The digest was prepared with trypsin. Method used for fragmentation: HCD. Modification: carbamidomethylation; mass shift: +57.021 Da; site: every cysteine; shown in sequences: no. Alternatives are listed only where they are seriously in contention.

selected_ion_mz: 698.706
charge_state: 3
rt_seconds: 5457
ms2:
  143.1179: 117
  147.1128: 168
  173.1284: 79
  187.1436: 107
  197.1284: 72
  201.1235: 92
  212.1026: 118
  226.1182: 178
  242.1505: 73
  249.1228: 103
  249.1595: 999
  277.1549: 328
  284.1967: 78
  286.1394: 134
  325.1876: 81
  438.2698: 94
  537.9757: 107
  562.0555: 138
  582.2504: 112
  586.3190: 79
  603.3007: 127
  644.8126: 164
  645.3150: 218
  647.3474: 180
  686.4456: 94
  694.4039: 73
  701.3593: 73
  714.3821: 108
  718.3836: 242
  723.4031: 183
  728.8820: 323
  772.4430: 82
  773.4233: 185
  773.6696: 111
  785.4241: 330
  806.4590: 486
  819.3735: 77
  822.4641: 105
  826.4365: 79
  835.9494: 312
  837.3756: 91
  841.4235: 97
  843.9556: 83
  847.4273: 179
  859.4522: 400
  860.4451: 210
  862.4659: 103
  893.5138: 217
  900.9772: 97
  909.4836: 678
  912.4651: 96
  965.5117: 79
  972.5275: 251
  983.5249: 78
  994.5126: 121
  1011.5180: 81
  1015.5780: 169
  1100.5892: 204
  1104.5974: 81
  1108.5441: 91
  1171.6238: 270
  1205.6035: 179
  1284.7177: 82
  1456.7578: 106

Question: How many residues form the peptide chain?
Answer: Length: 18 residues.

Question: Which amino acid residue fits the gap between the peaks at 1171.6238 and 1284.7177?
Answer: The gap is 113.0939, which matches leucine or isoleucine (L/I), residue mass 113.0841.

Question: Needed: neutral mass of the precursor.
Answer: M = (m/z − 1.00728) × 3 = 2093.096 Da.

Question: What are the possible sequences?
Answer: YIFTLGDIAQLCPARVEK
Chance of being right: 99%

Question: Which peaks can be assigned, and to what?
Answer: 147.11 [y1]; 859.45 [y7]; 972.53 [y8]; 1100.59 [y9]; 1171.62 [y10]; 586.32 [y10^2+]; 1284.72 [y11]; 1456.76 [y13]; 728.88 [y13^2+]; 785.42 [y14^2+]; 835.95 [y15^2+]; 909.48 [y16^2+]; 277.15 [b2]; 860.45 [b15^2+]; 900.98 [b16-H2O^2+]; 249.16 [a2]; 242.15 [internal-QL]; 249.12 [internal-FT]; 286.14 [internal-LGD]

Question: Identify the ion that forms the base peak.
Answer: m/z 249.1595 is due to a2, that is, the first 2 residues (YI), charge 1+, minus CO.

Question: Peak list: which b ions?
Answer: b2 and b15.

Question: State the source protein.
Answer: Condensin-2 complex subunit D3 (NCAPD3, P42695), residues 856 to 873.